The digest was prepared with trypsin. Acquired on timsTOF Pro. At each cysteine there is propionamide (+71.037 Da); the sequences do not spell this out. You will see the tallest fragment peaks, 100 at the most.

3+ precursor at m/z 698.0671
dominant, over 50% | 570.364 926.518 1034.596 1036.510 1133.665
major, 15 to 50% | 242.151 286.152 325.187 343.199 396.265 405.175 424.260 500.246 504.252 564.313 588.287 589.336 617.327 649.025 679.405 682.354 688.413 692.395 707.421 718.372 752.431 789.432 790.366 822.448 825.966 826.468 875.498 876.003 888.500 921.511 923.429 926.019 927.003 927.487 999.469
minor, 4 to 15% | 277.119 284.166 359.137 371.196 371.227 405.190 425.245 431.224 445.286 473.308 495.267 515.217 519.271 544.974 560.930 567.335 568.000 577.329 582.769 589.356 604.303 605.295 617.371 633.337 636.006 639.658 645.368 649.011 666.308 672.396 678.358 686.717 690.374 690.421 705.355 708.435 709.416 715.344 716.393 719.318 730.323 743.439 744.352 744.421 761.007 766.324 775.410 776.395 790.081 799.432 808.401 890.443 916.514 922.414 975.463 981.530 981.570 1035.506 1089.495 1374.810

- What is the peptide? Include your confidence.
  IQTVFEQLVLVDHPNIVK
ID confidence: 99%
Alternative assignments: none

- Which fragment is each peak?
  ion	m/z
b2	242.15
b3-H2O	325.19
b3	343.20
EQL internal	371.20
FEQ internal	405.18
b4-H2O	424.26
b4-NH3	425.25
y4	473.31
y10++	567.34
y5	570.36
b5	589.34
y12-NH3++	679.41
parent-NH3+++	692.40
y6	707.42
b6	718.37
y13++	752.43
y7	822.45
y14++	825.97
y14++ iso1	826.47
y15++	875.50
y15++ iso1	876.00
y8	921.51
y16++	926.02
y16++ iso1	926.52
y17-NH3++	981.53
y9	1034.60
y10	1133.67
y12	1374.81

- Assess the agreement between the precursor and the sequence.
  Computed m/z 698.0649, giving +3.2 ppm error.

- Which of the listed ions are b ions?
  b2, b3, b5 and b6.

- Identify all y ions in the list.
  y4, y5, y6, y7, y8, y9, y10, y12, y13, y14, y15 and y16.

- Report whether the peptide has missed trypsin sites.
  The peptide contains none.